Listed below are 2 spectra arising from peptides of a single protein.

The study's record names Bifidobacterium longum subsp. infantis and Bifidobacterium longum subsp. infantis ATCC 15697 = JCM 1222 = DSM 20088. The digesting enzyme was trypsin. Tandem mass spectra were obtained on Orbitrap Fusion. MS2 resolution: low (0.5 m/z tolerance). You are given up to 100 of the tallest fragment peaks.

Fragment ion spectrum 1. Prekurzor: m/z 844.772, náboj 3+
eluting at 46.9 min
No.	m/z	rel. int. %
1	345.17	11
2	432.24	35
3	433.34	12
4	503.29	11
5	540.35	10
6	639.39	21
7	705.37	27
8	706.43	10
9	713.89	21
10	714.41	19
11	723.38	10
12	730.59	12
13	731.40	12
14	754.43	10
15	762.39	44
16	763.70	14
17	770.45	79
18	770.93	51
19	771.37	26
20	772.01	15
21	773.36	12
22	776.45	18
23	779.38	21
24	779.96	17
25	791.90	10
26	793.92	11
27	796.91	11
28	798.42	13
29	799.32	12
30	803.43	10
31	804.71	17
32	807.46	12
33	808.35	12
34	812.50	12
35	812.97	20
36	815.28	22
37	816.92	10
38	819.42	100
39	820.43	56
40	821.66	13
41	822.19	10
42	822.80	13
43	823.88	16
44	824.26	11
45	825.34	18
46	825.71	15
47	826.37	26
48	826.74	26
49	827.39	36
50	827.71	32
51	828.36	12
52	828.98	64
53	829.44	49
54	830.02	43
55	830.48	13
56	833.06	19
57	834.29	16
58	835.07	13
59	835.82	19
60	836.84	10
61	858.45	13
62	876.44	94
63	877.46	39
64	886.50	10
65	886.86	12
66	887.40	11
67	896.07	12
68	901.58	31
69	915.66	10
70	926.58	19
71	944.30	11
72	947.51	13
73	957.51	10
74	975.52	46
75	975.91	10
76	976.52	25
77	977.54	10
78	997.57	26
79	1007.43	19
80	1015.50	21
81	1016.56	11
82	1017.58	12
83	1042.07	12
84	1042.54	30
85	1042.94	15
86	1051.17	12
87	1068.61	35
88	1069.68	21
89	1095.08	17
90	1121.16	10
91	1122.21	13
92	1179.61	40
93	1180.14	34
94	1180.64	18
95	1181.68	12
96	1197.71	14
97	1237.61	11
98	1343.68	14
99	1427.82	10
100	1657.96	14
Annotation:
- 345.17: y3
- 432.24: y4
- 433.34: y4 iso1
- 503.29: y5
- 540.35: b6
- 639.39: b7
- 705.37: y7
- 706.43: y7 iso1
- 713.89: b16-H2O++
- 754.43: b8
- 762.39: y8
- 770.45: b17-H2O++
- 779.38: b17++
- 807.46: b9-H2O
- 819.42: y9
- 820.43: y9 iso1
- 828.98: b18++
- 858.45: y10-H2O
- 876.44: y10
- 877.46: y10 iso1
- 926.58: b10
- 947.51: y21++
- 957.51: y11-H2O
- 975.52: y11
- 997.57: b11
- 1015.50: b23++
- 1042.07: b24-H2O++
- 1051.17: b24++
- 1068.61: b12
- 1069.68: b12 iso1
- 1179.61: b27++
- 1343.68: b15
Candidate sequences:
1. AVAQGLVDATAAGAFTIVGGGDSASAVR (99%)

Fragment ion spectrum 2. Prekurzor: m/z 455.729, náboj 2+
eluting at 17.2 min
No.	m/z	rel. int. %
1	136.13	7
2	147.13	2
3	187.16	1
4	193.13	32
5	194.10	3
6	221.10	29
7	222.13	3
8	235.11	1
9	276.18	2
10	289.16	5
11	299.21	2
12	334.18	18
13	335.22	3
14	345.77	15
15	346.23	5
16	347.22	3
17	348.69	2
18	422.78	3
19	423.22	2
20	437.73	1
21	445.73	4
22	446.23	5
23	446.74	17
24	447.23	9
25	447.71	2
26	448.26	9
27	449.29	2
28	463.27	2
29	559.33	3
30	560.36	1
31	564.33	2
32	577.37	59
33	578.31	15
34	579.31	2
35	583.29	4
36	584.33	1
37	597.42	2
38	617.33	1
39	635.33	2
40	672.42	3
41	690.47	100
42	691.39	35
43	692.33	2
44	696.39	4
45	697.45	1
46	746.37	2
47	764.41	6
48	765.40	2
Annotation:
- 136.13: imm(Y)
- 147.13: y1
- 193.13: a2
- 221.10: b2
- 276.18: y2
- 289.16: y5++
- 334.18: b3
- 345.77: y6++
- 347.22: y3
- 446.74: precursor-H2O++
- 448.26: y4
- 449.29: y4 iso1
- 463.27: b4
- 559.33: y5-H2O
- 564.33: b5
- 577.37: y5
- 578.31: y5 iso1
- 635.33: b6
- 672.42: y6-H2O
- 690.47: y6
- 691.39: y6 iso1
- 764.41: b7
- 765.40: b7 iso1
Candidate sequences:
1. GYIETAEK (99%)

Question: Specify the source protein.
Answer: Phosphoglycerate kinase (pgk, B7GQU7, Bifidobacterium longum).

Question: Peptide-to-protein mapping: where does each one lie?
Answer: GYIETAEK (251-258), AVAQGLVDATAAGAFTIVGGGDSASAVR (339-366).

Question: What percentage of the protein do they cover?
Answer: 9% coverage, from 36 of 401 residues.